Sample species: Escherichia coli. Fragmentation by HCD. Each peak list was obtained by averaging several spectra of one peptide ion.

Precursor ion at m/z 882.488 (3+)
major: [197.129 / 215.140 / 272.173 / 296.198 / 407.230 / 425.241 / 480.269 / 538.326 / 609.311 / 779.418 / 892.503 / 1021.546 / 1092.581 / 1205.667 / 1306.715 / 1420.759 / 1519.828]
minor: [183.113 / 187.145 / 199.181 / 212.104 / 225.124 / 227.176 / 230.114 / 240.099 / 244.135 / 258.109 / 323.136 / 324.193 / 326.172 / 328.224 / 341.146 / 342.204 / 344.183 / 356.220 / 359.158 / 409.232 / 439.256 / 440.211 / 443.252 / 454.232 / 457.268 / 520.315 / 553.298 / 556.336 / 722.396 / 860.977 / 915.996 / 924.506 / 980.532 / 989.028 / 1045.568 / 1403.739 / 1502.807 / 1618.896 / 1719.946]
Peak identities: 272.17 y2+, 409.23 y3+, 480.27 y4+, 609.31 y5+, 722.40 y6+, 779.42 y7+, 892.50 y8+, 1021.55 y9+, 1092.58 y10+, 1205.67 y11+, 1306.72 y12+, 1420.76 y13+, 1519.83 y14+, 1618.90 y15+, 1719.95 y16+, 924.51 y17++, 989.03 y18++, 1045.57 y19++, 342.20 b3+, 443.25 b4+, 556.34 b5+, 1403.74 y13-NH3+, 1502.81 y14-NH3+, 916.00 y17-NH3++, 225.12 b2-H2O+, 324.19 b3-H2O+, 425.24 b4-H2O+, 538.33 b5-H2O+, 215.14 a2+, 199.18 int LL-CO, 212.10 int QT-H2O, 227.18 int LL, 230.11 int QT, 240.10 int EQ-H2O, 258.11 int EQ, 328.22 int TLL, 341.15 int EQT-H2O, 356.22 int LLE, 359.16 int EQT, 457.27 int TLLE
Putative peptide: ELVTLLEQTVVNTLAELGIEAHPR
Confidence in the match: secure, 99%
Not ruled out: nothing close
PTMs: none
Chemical formula: C117H197N31O38
Explained intensity: 79%
Bonds covered: 20 of 23
Source protein: Octanoyltransferase (lipB, P60720)
Species: Escherichia coli
Residues the ladder does not order: E1-V3, P23-R24